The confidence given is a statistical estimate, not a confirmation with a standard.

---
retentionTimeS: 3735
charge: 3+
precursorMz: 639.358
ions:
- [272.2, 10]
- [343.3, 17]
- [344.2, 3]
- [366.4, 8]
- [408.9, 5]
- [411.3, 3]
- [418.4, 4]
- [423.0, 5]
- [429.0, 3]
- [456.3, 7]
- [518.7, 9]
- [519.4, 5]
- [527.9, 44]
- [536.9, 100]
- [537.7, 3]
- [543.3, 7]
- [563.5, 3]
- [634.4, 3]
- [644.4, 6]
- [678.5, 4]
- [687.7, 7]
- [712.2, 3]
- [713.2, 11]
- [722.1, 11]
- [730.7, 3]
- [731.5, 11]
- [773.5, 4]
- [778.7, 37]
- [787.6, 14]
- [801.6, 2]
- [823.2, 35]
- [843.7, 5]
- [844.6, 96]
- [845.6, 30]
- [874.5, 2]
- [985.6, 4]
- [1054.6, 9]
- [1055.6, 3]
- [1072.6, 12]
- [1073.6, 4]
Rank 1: [iTRAQ8plex]-LTDPIPTTETSIAPR
Probability correct: 99%
PTMs: an iTRAQ 8-plex tag on the N-terminus
Chemical formula: C77[13C]7H142N21[15N]O28
Theoretical neutral mass: 1915.0569 Da
Backbone bonds with an ion: 12 of 14
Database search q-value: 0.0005
Residues the ladder does not order: P6-T7, P14-R15
Interpreted peaks: 272.2 = y2+, 343.3 = y3+, 366.4 = b4++, 418.4 = b1+, 456.3 = y4+, 519.4 = b2+, 527.9 = y10-H2O++, 536.9 = y10++, 543.3 = y5+, 563.5 = b8-H2O++, 634.4 = b3+, 644.4 = y6+, 678.5 = b10-H2O++, 687.7 = b10++, 722.1 = b11-H2O++, 731.5 = b4+, 773.5 = y7+, 778.7 = b12-H2O++, 787.6 = b12++, 823.2 = b13++, 844.6 = b5+, 845.6 = b5+ isotope, 874.5 = y8+, 1054.6 = y10-H2O+, 1072.6 = y10+, 1073.6 = y10+ isotope

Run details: Organism of origin: Rattus rattus. The sample: material: INS-1E insulinoma cells; strain: INS-1E. Peptides were produced with trypsin as the protease. The mass spectrometer used was LTQ Orbitrap Velos, with CID as the fragmentation method. Expect fragment mass errors of up to 0.5 m/z.